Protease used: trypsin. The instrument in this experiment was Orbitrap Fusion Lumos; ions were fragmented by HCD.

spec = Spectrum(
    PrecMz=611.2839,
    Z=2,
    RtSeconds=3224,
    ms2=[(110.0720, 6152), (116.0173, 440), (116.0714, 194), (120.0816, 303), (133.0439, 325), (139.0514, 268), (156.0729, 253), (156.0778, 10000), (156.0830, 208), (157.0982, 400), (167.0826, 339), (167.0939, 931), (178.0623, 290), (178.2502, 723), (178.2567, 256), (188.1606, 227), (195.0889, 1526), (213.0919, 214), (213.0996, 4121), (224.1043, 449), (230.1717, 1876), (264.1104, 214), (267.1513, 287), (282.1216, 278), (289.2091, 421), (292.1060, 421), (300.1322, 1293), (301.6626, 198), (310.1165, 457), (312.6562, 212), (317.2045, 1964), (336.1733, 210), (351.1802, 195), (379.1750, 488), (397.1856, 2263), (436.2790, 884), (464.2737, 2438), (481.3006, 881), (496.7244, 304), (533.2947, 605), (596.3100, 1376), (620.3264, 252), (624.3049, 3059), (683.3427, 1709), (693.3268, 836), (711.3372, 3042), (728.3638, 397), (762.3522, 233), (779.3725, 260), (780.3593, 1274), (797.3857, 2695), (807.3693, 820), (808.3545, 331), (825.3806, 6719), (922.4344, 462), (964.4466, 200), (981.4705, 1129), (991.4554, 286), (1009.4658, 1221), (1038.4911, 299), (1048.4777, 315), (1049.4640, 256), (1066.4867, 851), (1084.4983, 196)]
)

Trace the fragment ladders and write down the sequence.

The precursor has m/z 611.2839 and charge 2+, which gives a neutral mass of 1220.553 Da.

y-ion ladder, read starting at the C-terminus, from H2O plus a proton (19.018):
y1 156.0778: +137.0600 = H
y2 213.0996: +57.0218 = G
y3 300.1322: +87.0326 = S
y4 397.1856: +97.0534 = P
Remainder from the last y ion to MH+: 824.37 = a gap that this step does not resolve

The b series goes from the N-terminus, and its starting value is a proton (1.007):
b1 317.2045: +316.1972 = S with the terminal +229.16
b2 464.2737: +147.0692 = F
b3 624.3049: +160.0312 = C(+57.02)
b4 711.3372: +87.0323 = S
b5 825.3806: +114.0434 = N
b6 922.4344: +97.0538 = P
b7 1009.4658: +87.0314 = S
b8 1066.4867: +57.0209 = G
The whole peptide (MH+ - H2O) lies 137.06 above the last b ion, matching H

The spectrum matches [+229.1629]-SFC[+57.0215]SNPSGH, whose calculated mass is 1220.545 Da.

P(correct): 0.99
Peak labels:
ion	m/z
imm H	110.0720
imm F	120.0816
imm C(cam)	133.0439
y(1)	156.0778
y(2)-H2O	195.0889
y(2)	213.0996
whole tag	230.1717
y(3)-H2O	282.1216
a(1)	289.2091
y(3)	300.1322
b(1)	317.2045
y(4)-H2O	379.1750
y(4)	397.1856
a(2)	436.2790
b(2)	464.2737
a(3)	596.3100
b(3)	624.3049
a(4)	683.3427
b(4)-H2O	693.3268
b(4)	711.3372
a(5)	797.3857
b(5)-H2O	807.3693
b(5)-NH3	808.3545
b(5)	825.3806
b(6)	922.4344
a(7)	981.4705
b(7)-H2O	991.4554
b(7)	1009.4658
a(8)	1038.4911
b(8)-H2O	1048.4777
b(8)-NH3	1049.4640
b(8)	1066.4867